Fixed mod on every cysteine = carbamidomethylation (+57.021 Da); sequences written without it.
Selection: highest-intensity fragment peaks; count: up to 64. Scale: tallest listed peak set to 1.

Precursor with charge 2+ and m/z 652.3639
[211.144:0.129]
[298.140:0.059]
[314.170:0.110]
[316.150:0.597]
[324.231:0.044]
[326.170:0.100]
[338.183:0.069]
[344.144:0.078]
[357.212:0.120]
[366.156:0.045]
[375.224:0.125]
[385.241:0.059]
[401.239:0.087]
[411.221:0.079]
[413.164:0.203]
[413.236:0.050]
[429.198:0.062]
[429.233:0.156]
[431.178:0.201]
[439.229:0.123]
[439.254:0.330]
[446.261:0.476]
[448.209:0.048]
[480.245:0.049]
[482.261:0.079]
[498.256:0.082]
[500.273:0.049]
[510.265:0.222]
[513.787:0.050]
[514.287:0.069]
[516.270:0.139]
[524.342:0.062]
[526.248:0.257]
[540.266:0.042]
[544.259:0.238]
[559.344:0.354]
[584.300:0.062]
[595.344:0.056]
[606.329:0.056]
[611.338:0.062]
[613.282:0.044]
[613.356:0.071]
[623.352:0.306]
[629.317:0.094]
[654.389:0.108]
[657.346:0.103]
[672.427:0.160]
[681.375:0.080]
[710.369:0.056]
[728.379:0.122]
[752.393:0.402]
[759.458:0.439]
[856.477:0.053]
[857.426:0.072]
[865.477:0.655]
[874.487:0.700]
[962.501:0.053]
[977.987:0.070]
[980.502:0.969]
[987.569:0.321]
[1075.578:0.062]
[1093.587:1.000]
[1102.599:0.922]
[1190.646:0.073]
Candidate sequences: {"[Delta:H(2)C(2)]-LALDLEIATYR": 0.75}
Measured neutral mass: 1302.713 Da
Fragment ions: 338.18 = y2 | 439.23 = y3 | 510.27 = y4 | 623.35 = y5 | 752.39 = y6 | 865.48 = y7 | 980.50 = y8 | 1093.59 = y9 | 211.14 = b2 | 324.23 = b3 | 439.25 = b4 | 681.38 = b6 | 606.33 = y5-NH3 | 962.50 = y8-H2O | 1075.58 = y9-H2O | 314.17 = int. EIA | 413.24 = int. ALDL
Probably mixed in: SLDLDSIIAEVK (2+), giving 316.15 = b3 | 375.22 = y3 | 429.23 = b4 | 446.26 = y4 | 544.26 = b5 | 559.34 = y5 | 672.43 = y6 | 759.46 = y7 | 874.49 = y8 | 987.57 = y9 | 1102.60 = y10

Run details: The origin of the sample is Arabidopsis thaliana. Sample details: extract: IgG bead affinity purification, in-gel tryptic digest. Protease: trypsin. MS/MS acquired on maXis.